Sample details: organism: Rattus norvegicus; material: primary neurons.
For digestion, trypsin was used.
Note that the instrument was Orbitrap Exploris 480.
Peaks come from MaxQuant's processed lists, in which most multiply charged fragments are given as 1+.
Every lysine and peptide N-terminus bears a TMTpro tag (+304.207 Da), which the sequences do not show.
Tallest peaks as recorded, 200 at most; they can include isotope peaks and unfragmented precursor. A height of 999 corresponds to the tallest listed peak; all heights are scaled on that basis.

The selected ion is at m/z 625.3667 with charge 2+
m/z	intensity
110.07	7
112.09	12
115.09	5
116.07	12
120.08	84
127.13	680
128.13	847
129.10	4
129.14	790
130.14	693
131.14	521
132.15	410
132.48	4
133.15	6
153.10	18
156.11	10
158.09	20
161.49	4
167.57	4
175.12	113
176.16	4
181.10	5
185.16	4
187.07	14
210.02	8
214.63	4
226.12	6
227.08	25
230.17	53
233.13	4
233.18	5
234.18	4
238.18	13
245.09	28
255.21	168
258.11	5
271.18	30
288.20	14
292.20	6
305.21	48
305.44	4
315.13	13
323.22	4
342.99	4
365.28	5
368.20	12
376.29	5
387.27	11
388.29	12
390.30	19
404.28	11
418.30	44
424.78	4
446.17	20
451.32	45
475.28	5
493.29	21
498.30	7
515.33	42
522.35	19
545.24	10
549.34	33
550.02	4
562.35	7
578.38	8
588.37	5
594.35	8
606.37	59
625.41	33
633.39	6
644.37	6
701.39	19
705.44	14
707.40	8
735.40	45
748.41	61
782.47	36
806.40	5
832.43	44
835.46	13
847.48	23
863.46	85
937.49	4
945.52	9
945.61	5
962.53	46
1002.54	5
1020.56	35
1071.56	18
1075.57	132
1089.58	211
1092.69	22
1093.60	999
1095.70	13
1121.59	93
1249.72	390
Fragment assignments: 175.12: y1+ | 288.20: y2+ | 387.27: y3+ | 515.33: y4+ | 644.37: y5+ | 701.39: y6+ | 832.43: y7+ | 418.30: b1+ | 549.34: b2+ | 735.40: b4+ | 863.46: b5+ | 962.53: b6+ | 158.09: y1-NH3+ | 271.18: y2-NH3+ | 498.30: y4-NH3+ | 390.30: a1+ | 707.40: a4+ | 835.46: a5+ | 1249.72: precursor+ | 112.09: imm R-NH3 | 305.21: intact tag | 127.13: reporter ion | 128.13: reporter ion | 129.14: reporter ion | 130.14: reporter ion | 131.14: reporter ion | 132.15: reporter ion | 133.15: reporter ion
Likeliest peptide: LMGEQVLR
Confidence: 99%
Modifications: only the fixed ones
Elemental formula: C48[13C]7H97N13[15N]2O15S
Precursor mass error: +0.3 ppm
Intensity explained: 67%
Bonds covered: 7 of 7
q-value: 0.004
Neutral mass: 1248.719 Da
Residues the ladder does not order: none